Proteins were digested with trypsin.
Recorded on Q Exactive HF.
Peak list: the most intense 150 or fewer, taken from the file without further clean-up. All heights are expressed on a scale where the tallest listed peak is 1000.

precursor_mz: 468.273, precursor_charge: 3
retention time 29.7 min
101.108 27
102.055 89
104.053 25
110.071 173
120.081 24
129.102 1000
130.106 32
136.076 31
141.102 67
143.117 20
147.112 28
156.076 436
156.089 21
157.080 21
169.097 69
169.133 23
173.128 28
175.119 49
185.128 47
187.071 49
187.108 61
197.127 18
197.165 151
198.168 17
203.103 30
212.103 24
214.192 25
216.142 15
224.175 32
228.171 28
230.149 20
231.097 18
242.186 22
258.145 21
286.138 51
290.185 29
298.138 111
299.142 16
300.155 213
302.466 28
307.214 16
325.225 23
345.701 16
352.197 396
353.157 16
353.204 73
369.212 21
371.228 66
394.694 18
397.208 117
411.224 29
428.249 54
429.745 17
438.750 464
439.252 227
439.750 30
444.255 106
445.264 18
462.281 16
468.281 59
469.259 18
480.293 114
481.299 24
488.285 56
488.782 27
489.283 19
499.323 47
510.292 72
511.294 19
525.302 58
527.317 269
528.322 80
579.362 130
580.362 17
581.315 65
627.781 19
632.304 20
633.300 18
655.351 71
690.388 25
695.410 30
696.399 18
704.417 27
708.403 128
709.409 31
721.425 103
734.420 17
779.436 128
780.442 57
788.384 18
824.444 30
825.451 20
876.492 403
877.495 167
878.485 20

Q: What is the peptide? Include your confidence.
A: KIADVPAEVKPVH
Estimated probability: 99%
Other contenders: -

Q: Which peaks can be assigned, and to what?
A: a1 (101.108), imm. E (102.055), imm. H (110.071), int PA-28 (141.102), y1 (156.076), y1 M+1 (157.080), int PA (169.097), int VP-28 (169.133), int IA (185.128), int AD (187.071), int VP (197.127), a2 (214.192), b2-18 (224.175), int VK (228.171), b2 (242.186), int ADV (286.138), y5^2+ (290.185), int PAE (298.138), int PAE M+1 (299.142), int IAD (300.155), int VKP (325.225), y6-18^2+ (345.701), y3 (352.197), int VPAE (397.208), b4-17 (411.224), b4 (428.249), y8-18^2+ (429.745), y8^2+ (438.750), y8^2+ M+1 (439.252), y8^2+ M+2 (439.750), y4-18 (462.281), y4 (480.293), y4 M+1 (481.299), y9^2+ (488.285), y9^2+ M+1 (488.782), y9^2+ M+2 (489.283), a5 (499.323), b5-17 (510.292), b5-17 M+1 (511.294), int PAEVK (525.302), b5 (527.317), b5 M+1 (528.322), y5 (579.362), y5 M+1 (580.362), y11^2+ (581.315), y6-18 (690.388), b7 (695.410), y6 (708.403), y6 M+1 (709.409), y7 (779.436), y7 M+1 (780.442), b8 (824.444), b8 M+1 (825.451), y8 (876.492), y8 M+1 (877.495)

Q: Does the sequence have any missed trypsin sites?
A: 1 in total, after K1.

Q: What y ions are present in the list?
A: y1, y3, y4, y5, y6, y7, y8, y9 and y11.

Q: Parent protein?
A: Calcium-transporting ATPase (100113791, A0A7M7QQJ2), residues 990 to 1002.

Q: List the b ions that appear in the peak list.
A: b2, b4, b5, b7 and b8.